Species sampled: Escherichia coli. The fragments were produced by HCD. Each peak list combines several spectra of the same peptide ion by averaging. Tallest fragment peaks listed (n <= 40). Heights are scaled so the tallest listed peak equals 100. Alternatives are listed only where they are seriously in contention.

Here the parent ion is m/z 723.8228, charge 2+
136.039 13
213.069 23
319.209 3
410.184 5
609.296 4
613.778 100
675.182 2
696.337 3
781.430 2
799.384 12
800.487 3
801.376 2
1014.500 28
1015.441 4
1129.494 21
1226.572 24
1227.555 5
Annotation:
319.209 → y3
613.778 → y11++
799.384 → y7
1014.500 → y9
1129.494 → y10
1226.572 → y11
Putative IDs:
  GYPN(deam)SQYTTDATK	probable, 90%
Molecular formula: C62H91N15O25
Matched intensity: 74%
Cleavages seen: 5 of 12
Taxon: Escherichia coli
Residues the ladder does not order: G1-Y2, S5-Q6, Y7-D10, A11-K13